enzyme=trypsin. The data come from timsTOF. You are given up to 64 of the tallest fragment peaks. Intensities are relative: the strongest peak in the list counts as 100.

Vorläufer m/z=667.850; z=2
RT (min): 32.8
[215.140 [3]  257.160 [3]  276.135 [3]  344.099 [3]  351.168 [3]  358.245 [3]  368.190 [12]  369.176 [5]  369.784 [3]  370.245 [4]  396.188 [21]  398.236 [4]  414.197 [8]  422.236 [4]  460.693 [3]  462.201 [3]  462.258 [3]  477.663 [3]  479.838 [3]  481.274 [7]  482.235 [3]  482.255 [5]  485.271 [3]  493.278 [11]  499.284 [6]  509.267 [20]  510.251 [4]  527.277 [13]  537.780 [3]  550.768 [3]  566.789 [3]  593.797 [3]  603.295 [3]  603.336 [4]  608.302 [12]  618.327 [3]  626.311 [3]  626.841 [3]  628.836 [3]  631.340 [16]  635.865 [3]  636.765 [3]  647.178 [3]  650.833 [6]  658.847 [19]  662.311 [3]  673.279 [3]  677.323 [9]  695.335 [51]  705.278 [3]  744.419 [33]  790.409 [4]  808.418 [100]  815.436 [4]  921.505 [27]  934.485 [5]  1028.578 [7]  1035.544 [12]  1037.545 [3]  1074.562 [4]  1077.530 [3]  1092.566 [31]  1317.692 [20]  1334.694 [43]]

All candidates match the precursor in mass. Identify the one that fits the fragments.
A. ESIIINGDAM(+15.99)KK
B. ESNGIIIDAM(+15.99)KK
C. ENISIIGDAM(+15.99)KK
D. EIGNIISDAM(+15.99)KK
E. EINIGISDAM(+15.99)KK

D, EIGNIISDAM(+15.99)KK. The b and y ions that match come to 4 for A, 4 for B, 4 for C, 11 for D and 8 for E.

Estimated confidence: confident
Assigned peaks: a2 215.140 | M(+15.99)K internal 276.135 | y3-CH4SO 358.245 | b4-H2O 396.188 | IGNI internal 398.236 | b4 414.197 | y3 422.236 | DAM(+15.99)K internal 462.201 | y4 493.278 | a5 499.284 | b5-H2O 509.267 | b5-NH3 510.251 | b5 527.277 | y10-H2O²⁺ 537.780 | y11²⁺ 603.336 | y5 608.302 | y6-CH4SO 631.340 | p-H2O²⁺ 658.847 | y6-H2O 677.323 | y6 695.335 | y7-CH4SO 744.419 | y7-H2O 790.409 | y7 808.418 | y8 921.505 | y9 1035.544 | y10-H2O 1074.562 | y10 1092.566 | p 1334.694